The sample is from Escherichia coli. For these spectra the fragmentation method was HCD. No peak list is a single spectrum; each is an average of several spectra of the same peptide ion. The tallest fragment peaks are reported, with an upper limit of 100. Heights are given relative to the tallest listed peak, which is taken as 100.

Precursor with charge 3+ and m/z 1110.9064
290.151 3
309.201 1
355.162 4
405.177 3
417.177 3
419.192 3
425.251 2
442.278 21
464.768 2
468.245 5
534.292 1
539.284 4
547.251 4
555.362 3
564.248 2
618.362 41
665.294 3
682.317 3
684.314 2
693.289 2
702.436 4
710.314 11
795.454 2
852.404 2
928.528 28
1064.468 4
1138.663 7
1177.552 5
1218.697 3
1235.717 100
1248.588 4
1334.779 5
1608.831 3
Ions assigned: y11 = 1235.717 | y11^2 = 618.362 | y8 = 928.528 | y4 = 442.278 | y10 = 1138.663 | y12 = 1334.779 | b4 = 468.245 | b3 = 355.162 | b5 = 539.284 | y6 = 702.436 | y5 = 555.362 | y11-NH3 = 1218.697 | y8^2 = 464.768 | y4-NH3 = 425.251 | int. PPLPE = 534.292
Call: PQEIAC[Carbamidomethyl]IIVEPVAGNMNC[Carbamidomethyl]VPPLPEFLPGLR (90%)
Mods: carbamidomethylation on C6 and carbamidomethylation on C18
Chemical formula: C149H240N38O42S3
Bonds covered: 10 of 29
From protein: Glutamate-1-semialdehyde 2,1-aminomutase (hemL, P23893)
Protein positions: 195-224